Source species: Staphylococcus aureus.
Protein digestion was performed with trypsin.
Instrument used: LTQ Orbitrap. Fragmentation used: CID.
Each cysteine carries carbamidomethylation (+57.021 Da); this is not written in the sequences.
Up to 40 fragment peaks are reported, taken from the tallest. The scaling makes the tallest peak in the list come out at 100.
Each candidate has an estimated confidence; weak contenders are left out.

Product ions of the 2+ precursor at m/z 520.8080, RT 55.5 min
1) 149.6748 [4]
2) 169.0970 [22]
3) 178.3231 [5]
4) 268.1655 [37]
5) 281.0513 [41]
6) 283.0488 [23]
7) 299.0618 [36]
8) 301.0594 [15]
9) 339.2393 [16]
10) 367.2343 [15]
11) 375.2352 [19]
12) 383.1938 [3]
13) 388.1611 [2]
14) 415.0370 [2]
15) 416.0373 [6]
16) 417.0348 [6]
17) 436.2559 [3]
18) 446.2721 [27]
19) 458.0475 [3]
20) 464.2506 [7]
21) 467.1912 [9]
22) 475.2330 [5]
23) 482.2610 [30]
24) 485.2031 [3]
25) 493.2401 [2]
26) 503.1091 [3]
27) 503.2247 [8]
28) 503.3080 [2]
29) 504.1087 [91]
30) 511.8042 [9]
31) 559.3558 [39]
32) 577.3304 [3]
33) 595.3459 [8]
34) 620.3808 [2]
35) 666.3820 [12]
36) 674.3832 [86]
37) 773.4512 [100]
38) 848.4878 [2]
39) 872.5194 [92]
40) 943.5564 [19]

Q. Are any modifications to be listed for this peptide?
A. No reportable modification.

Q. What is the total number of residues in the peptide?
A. Length: 10 residues.

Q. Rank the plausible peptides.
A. PAVVDLASLR, 99%

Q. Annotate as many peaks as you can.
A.
169.10  b2
268.17  b3
339.24  a4
367.23  b4
375.24  y3
446.27  y4
464.25  b5-H2O
482.26  b5
511.80  prec-H2O²⁺
559.36  y5
577.33  b6-H2O
595.35  b6
666.38  b7
674.38  y6
773.45  y7
848.49  b9-H2O
872.52  y8
943.56  y9

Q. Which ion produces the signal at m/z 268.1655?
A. The m/z 268.1655 peak is b3, meaning the first 3 residues (PAV), charge 1+.

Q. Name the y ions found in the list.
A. y3, y4, y5, y6, y7, y8 and y9.

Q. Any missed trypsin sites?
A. No missed cleavages.

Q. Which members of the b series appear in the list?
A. b2, b3, b4, b5, b6 and b7.